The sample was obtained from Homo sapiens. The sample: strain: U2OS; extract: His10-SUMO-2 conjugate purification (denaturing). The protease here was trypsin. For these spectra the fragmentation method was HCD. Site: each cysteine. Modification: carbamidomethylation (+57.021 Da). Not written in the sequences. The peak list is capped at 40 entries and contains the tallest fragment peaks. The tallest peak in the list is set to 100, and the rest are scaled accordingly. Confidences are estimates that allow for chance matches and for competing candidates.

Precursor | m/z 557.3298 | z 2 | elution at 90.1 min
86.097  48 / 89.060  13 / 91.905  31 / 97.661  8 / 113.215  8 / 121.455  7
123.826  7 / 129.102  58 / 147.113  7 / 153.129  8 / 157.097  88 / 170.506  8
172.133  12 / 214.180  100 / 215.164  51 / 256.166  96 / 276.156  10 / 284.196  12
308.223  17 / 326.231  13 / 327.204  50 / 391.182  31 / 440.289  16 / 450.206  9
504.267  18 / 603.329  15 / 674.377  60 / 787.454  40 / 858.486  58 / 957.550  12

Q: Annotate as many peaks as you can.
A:
* 147.11 = y1
* 276.16 = y2
* 391.18 = y3
* 504.27 = y4
* 603.33 = y5
* 674.38 = y6
* 787.45 = y7
* 858.49 = y8
* 957.55 = y9
* 157.10 = b1
* 256.17 = b2
* 327.20 = b3
* 440.29 = b4
* 129.10 = a1
* 284.20 = internal VAL
* 86.10 = imm L/I

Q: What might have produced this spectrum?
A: [+43.0058]-LVALAVIDEK
Confidence in the match: confident, 99%
Other possibilities: none close